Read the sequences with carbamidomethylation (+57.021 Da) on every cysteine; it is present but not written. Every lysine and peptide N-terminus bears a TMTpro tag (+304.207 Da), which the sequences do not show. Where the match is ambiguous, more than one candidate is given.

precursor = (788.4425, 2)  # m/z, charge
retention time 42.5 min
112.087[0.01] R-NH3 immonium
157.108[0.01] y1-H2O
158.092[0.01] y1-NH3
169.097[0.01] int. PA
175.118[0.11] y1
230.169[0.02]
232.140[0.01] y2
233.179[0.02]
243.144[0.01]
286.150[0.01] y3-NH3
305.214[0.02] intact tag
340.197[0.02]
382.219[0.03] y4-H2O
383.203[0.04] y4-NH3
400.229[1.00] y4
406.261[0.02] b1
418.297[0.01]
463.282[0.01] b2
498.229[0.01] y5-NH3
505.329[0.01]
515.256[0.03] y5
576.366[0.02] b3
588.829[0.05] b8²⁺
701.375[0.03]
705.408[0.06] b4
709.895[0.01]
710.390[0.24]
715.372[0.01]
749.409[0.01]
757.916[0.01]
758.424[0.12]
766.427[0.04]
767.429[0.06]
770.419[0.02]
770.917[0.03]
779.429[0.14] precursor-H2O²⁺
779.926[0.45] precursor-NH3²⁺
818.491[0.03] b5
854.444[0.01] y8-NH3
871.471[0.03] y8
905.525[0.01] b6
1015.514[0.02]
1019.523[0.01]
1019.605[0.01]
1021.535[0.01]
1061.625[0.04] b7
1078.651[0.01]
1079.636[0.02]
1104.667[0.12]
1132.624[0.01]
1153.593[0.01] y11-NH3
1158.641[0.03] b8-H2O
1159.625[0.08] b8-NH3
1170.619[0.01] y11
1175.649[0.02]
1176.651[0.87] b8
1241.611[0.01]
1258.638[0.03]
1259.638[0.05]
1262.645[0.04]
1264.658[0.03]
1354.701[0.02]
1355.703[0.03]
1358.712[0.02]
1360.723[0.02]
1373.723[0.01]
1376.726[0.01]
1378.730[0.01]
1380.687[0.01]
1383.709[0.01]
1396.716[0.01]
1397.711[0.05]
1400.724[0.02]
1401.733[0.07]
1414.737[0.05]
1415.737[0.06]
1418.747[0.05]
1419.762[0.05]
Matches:
1. TGLELSRDPAGR, near certain, 99%
Modified residues: only the fixed ones; Calculated monoisotopic mass: 1574.8701 Da; Precursor error: +0.2 ppm; Matched intensity: 67%; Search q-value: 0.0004; Source protein: Phospholipid transfer protein (PLTP, P55058); Protein's organism: Homo sapiens; Order not shown by the fragments: P9-A10

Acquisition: Origin (species): Homo sapiens. Proteolysis: trypsin. Mass spectrometer: Orbitrap Exploris 480. Fragmentation method: HCD.